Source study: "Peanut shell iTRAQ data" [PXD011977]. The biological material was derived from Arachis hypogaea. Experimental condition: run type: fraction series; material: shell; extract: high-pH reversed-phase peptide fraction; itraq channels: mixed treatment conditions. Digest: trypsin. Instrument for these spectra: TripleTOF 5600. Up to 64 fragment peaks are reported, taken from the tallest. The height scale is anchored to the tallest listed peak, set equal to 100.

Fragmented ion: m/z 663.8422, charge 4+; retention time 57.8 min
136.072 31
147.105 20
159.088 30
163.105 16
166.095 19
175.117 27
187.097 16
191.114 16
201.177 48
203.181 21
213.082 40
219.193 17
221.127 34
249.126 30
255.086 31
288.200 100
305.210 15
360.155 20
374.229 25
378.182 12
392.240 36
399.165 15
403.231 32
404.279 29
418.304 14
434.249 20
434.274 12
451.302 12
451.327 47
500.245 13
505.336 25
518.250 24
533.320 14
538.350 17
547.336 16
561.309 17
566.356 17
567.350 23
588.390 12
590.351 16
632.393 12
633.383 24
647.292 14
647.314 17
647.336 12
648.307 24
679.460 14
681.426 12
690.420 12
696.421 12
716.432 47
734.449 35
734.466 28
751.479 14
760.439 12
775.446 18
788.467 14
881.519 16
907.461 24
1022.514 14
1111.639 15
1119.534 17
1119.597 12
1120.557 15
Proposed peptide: (itraq8)-SIQTFFTFAADPDFLEN(deam)DIR
Estimated probability: 98%
Chemical formula: C115[13C]7H178N27[15N]O38
Calculated monoisotopic mass: 2651.3062 Da
Matched intensity: 33%
Bonds covered: 12 of 19
Order taken from the database: F6-D11, P12-D13, F14-L15
Annotated peaks:
ion	m/z
y2	288.200
b4-H2O	716.432
b1	392.240
b4	734.449
y3	403.231
y1	175.117
b2	505.336
y4	518.250
y7	907.461
b3	633.383
int PDF	360.155
y9	1119.534
b5	881.519
whole tag	305.210
y5	647.292
y4-H2O	500.245